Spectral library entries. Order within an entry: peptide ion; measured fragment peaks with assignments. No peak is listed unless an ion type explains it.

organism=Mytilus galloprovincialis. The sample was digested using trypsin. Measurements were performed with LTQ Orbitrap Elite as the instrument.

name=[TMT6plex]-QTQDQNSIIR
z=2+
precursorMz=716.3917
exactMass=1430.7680
{158.093, 0.114} <y1-NH3>
{175.119, 0.795} <y1>
{230.170, 1.000} <tag ion>
{271.177, 0.154} <y2-NH3>
{288.203, 0.106} <y2>
{330.234, 0.318} <a1>
{358.230, 0.422} <b1>
{459.277, 0.162} <b2>
{585.337, 0.104} <y5-NH3>
{587.335, 0.167} <b3>
{602.363, 0.092} <y5>
{702.363, 0.523} <b4>
{730.421, 0.723} <y6>
{830.417, 0.157} <b5>
{845.444, 0.096} <y7>
{944.455, 0.174} <b6>
{973.502, 0.116} <y8>
{1013.481, 0.125} <b7-H2O>
{1031.488, 0.246} <b7>
{1074.548, 0.314} <y9>
Reliability: almost certain

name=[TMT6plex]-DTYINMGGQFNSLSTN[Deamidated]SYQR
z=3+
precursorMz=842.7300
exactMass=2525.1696
{120.080, 0.396} <immonium F>
{136.075, 0.251} <immonium Y>
{175.119, 0.606} <y1>
{230.170, 0.752} <tag ion>
{286.150, 0.115} <y2-NH3>
{345.198, 0.264} <b1>
{446.244, 0.410} <b2>
{466.239, 0.108} <y3>
{553.273, 0.893} <y4>
{581.313, 0.347} <a3>
{609.307, 0.946} <b3>
{668.299, 0.268} <y5>
{694.394, 0.134} <a4>
{722.389, 0.678} <b4>
{751.337, 0.210} <y6-H2O>
{808.438, 0.191} <a5>
{836.435, 1.000} <b5>
{856.377, 0.284} <y7>
{967.463, 0.151} <b6>
{1024.491, 0.107} <b7>
{1081.503, 0.243} <b8>
{1170.528, 0.136} <y10>
Reliability: almost certain

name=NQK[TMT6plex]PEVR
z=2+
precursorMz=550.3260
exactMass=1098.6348
{158.092, 0.149} <y1-NH3>
{175.119, 0.563} <y1>
{226.083, 0.090} <b2-NH3>
{230.170, 1.000} <tag ion>
{243.108, 0.204} <b2>
{257.161, 0.174} <y2-NH3>
{274.188, 0.833} <y2>
{326.173, 0.086} <internal PEV>
{483.256, 0.226} <y4-NH3>
{500.283, 0.357} <y4>
{572.373, 0.116} <a3>
{583.339, 0.080} <b3-NH3>
{600.367, 0.230} <b3>
{826.462, 0.252} <b5>
Reliability: highly likely